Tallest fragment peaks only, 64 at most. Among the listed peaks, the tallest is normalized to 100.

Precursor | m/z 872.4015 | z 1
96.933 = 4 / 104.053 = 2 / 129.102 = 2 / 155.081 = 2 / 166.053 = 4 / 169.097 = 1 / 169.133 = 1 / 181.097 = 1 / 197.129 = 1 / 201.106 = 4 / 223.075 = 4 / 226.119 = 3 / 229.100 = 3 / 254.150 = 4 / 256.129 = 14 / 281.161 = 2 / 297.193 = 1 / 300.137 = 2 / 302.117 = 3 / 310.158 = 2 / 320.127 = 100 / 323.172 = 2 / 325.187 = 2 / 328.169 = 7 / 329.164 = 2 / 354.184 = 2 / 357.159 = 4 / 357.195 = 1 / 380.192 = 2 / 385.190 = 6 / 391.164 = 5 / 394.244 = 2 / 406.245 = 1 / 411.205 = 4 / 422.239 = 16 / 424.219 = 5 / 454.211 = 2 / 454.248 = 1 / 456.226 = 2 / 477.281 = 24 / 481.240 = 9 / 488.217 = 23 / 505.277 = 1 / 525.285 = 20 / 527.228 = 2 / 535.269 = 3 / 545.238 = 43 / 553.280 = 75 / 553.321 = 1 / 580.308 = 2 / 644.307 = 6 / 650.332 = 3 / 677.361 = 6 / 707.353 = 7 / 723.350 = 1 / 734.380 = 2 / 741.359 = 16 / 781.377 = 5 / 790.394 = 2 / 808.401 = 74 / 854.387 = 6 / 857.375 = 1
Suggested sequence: MPVGPAPGM[Oxidation]
Confidence in the match: secure, 99%
Elemental formula: C37H61N9O11S2
Theoretical neutral mass: 871.3932 Da
Mass error: +1.2 ppm
Backbone bonds with an ion: 8 of 8
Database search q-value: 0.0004
Measured neutral mass: 871.394 Da
Stretches of unproven order: none
Labelled peaks:
104.053  imm M
155.081  int GP
166.053  y1
169.097  int PA
169.133  int PV-CO
197.129  int PV
201.106  a2
223.075  y2
226.119  int GPA
229.100  b2
254.150  int PVG
256.129  y3-CH4SO
302.117  y3-H2O
320.127  y3
323.172  int GPAP
325.187  int VGPA
328.169  b3
357.195  a4
385.190  b4
391.164  y4
422.239  int PVGPA
424.219  y5-CH4SO
481.240  y6-CH4SO
488.217  y5
525.285  a6
535.269  b6-H2O
545.238  y6
553.280  b6
580.308  y7-CH4SO
644.307  y7
650.332  b7
677.361  y8-CH4SO
707.353  b8
741.359  y8
808.401  p-CH4SO
854.387  p-H2O

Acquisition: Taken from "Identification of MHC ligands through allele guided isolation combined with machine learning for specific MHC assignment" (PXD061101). Taxon: Homo sapiens. The workflow contained no protease digestion step. The instrument in this experiment was Q Exactive; ions were fragmented by HCD.